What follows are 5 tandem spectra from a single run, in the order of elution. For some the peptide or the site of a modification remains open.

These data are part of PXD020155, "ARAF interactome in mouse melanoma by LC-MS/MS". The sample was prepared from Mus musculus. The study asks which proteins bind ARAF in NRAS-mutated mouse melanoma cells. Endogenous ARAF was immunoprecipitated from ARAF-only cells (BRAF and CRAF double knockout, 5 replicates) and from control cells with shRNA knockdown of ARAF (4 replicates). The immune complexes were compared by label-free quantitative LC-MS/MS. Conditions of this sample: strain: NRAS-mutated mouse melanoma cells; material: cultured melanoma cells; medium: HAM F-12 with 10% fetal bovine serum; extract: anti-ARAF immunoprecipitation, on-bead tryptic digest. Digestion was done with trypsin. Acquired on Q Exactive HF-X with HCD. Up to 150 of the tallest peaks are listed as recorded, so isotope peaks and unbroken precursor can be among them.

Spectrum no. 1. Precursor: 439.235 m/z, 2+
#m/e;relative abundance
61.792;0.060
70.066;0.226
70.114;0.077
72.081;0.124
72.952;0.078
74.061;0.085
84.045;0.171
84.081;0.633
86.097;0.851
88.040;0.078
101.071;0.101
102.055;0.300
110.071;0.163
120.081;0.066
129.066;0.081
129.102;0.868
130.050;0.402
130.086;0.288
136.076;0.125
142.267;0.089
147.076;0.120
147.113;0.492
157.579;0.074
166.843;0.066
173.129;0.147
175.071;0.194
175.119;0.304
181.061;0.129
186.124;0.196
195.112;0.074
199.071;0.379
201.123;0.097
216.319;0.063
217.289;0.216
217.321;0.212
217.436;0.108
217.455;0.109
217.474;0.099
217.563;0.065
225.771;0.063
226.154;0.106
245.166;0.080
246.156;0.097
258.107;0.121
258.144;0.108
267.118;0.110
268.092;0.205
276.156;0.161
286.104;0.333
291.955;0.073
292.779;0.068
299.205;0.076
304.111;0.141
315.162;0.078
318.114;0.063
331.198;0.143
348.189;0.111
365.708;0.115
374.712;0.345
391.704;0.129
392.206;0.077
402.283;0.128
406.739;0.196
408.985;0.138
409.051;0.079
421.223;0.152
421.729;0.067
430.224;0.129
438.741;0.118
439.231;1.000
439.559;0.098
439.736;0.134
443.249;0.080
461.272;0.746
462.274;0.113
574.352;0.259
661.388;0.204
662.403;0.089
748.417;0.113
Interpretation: [Acetyl]-SSSLGKEK
Confidence: 0.95
Elemental formula: C36H64N10O15
Share of listed intensity explained: 63%
Protein match: Leucine-rich repeat protein SHOC-2 (Shoc2, O88520)
Peak assignments: 84.045 -> imm(E-18), 84.081 -> imm(K-17), 86.097 -> imm(L/I), 102.055 -> a1, 129.102 -> y1-18, 130.050 -> b1, 130.086 -> y1-17, 147.076 -> int. SS-28, 147.113 -> y1, 173.129 -> int. SL-28, 175.071 -> int. SS, 186.124 -> int. GK, 199.071 -> b2-18, 201.123 -> int. SL, 258.144 -> y2-18, 276.156 -> y2, 286.104 -> b3-18, 299.205 -> int. LGK, 304.111 -> b3, 331.198 -> y6^2, 365.708 -> y7-18^2, 374.712 -> y7^2, 430.224 -> precursor-18^2, 439.231 -> precursor^2, 439.736 -> precursor^2 iso1, 461.272 -> y4, 462.274 -> y4 iso1, 574.352 -> y5, 661.388 -> y6, 748.417 -> y7

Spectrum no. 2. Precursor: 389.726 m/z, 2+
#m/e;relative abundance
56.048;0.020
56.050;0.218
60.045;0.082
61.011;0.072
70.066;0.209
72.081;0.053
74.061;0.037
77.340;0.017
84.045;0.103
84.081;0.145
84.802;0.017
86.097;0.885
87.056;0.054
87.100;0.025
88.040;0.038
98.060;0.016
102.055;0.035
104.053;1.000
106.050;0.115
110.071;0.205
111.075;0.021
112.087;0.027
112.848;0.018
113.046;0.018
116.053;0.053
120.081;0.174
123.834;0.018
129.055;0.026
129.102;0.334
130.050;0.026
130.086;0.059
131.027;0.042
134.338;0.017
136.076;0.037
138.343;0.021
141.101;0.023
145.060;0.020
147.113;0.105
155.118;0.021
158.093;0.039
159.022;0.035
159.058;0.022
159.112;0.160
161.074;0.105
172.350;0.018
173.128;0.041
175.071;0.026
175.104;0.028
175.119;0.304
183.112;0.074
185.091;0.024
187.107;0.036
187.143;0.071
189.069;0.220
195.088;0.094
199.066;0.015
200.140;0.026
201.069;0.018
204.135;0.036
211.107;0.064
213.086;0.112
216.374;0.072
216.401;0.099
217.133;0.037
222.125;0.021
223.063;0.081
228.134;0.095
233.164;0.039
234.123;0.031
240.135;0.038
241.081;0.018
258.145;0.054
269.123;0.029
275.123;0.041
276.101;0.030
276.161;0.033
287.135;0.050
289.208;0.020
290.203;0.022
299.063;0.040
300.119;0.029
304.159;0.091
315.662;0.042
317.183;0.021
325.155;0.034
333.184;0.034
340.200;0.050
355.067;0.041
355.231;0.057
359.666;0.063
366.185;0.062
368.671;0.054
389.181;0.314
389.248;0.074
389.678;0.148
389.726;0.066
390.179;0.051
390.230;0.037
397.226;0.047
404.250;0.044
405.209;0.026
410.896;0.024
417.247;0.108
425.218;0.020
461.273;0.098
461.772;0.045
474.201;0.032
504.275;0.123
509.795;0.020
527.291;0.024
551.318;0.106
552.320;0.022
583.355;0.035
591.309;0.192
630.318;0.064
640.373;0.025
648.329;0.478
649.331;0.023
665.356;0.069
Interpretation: LNYLAGK
Confidence: 0.35
Peak assignments: 84.081 -> imm(K-17), 86.097 -> imm(L/I), 87.056 -> imm(N), 87.100 -> imm(L/I) iso1, 129.102 -> y1-18, 130.086 -> y1-17, 136.076 -> imm(Y), 147.113 -> y1, 187.107 -> y2-17, 200.140 -> a2, 204.135 -> y2, 211.107 -> b2-17, 228.134 -> b2, 258.145 -> y3-17, 276.161 -> y5^2, 333.184 -> y6^2, 389.726 -> precursor^2, 390.230 -> precursor^2 iso1, 405.209 -> int. YLAG, 504.275 -> b4, 551.318 -> y5, 552.320 -> y5 iso1, 648.329 -> y6-17, 649.331 -> y6-17 iso1, 665.356 -> y6

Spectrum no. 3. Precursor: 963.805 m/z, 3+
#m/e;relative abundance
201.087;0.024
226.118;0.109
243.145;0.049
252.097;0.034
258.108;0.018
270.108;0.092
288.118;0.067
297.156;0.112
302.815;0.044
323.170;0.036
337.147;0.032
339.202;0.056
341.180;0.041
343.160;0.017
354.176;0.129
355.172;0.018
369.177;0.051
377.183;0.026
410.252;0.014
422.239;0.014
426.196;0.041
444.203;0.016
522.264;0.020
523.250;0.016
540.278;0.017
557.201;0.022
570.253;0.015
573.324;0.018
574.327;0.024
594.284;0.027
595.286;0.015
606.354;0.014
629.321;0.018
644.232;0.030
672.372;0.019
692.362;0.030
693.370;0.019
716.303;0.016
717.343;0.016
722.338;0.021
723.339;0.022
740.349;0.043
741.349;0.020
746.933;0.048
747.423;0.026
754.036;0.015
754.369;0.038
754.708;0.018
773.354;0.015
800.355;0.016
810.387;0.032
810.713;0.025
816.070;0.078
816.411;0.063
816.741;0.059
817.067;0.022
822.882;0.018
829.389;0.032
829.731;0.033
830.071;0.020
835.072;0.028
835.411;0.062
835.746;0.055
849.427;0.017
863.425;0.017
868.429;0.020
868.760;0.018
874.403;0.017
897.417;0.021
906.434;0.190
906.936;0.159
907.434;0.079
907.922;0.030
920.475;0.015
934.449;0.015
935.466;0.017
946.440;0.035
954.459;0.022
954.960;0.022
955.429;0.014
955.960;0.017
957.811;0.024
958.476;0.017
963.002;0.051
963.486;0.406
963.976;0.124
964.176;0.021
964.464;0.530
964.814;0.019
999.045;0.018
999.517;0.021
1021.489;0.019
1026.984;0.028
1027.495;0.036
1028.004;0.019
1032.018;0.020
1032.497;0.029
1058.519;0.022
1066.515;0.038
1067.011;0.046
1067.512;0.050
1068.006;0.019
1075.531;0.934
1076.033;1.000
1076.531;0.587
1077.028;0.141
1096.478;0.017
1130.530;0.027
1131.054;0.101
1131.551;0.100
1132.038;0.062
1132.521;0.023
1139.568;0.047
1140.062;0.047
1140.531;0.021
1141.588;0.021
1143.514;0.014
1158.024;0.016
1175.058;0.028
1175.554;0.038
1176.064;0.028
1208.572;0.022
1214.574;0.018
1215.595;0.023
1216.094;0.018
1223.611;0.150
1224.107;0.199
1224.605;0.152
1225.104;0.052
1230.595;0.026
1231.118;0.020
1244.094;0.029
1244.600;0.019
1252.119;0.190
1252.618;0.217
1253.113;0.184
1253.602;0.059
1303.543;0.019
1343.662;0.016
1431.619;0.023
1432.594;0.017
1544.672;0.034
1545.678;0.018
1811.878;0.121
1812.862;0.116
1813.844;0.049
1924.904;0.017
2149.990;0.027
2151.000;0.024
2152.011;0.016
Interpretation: unknown

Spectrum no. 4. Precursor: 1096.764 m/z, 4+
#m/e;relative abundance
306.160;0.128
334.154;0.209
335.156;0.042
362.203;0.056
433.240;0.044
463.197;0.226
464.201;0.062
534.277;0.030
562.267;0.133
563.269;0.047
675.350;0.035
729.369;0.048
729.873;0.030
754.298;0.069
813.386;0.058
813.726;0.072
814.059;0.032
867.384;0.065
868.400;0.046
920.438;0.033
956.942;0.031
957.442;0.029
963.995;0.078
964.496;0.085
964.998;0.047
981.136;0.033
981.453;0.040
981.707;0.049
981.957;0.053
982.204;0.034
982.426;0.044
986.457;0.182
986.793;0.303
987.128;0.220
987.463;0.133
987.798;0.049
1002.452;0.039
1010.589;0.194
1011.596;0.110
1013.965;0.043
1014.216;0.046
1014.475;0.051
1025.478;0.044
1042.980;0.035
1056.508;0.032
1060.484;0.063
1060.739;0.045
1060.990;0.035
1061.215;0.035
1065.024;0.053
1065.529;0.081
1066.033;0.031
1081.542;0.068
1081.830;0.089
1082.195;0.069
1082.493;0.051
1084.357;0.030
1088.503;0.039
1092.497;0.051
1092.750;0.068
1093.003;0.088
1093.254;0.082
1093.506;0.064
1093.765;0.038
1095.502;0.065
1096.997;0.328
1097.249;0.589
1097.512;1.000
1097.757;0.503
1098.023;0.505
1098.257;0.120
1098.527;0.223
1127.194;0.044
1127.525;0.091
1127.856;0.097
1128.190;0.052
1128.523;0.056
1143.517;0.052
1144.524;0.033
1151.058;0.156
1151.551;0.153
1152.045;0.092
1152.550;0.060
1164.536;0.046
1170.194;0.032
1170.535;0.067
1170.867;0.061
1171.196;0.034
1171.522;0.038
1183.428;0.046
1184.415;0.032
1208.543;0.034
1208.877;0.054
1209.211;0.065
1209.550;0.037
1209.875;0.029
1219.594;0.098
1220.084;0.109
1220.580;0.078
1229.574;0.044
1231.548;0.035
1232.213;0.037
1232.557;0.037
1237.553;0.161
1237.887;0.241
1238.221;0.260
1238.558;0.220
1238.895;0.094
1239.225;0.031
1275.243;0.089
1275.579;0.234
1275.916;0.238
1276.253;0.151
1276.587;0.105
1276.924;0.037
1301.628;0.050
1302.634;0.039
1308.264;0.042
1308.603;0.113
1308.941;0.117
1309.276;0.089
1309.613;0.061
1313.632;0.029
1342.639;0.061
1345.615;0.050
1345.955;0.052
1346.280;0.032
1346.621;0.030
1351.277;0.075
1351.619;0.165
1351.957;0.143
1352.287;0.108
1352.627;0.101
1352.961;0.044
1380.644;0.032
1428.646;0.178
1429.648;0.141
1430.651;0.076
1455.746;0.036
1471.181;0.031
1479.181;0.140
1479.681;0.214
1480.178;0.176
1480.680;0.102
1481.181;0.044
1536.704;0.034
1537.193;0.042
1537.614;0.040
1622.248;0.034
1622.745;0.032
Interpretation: not identified

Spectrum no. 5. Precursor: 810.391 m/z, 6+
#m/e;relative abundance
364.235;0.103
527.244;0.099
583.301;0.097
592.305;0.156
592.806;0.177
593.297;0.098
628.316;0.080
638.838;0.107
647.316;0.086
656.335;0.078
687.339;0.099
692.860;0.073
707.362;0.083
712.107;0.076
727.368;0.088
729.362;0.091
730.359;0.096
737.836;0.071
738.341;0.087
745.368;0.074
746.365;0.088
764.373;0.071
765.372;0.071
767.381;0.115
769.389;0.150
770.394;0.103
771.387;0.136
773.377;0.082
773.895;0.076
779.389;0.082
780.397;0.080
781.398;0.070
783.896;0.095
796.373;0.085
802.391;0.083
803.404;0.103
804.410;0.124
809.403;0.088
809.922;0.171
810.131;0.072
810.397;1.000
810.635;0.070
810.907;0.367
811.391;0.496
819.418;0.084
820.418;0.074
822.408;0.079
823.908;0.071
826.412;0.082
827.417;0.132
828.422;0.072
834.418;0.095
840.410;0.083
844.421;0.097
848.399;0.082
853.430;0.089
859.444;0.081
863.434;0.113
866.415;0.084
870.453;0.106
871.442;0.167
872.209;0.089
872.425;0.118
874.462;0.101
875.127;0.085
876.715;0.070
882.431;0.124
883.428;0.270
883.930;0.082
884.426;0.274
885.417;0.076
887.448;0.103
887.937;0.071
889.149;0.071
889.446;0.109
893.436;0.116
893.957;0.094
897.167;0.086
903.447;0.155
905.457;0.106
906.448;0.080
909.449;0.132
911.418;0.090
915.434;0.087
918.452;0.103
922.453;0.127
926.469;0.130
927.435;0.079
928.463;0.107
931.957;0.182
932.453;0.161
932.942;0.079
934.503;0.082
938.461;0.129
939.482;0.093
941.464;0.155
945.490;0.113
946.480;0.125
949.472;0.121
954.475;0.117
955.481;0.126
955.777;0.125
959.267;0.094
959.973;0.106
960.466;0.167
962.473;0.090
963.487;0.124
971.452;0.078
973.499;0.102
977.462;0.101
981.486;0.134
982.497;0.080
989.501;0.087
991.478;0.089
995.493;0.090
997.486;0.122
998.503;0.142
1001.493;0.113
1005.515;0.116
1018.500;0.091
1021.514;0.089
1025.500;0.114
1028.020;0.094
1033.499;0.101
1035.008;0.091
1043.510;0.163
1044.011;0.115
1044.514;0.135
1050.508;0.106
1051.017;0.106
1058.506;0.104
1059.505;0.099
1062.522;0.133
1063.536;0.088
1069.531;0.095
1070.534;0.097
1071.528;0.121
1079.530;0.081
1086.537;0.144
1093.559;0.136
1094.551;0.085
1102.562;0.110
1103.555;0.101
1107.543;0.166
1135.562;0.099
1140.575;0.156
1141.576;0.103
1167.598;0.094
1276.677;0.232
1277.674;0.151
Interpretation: no peptide assigned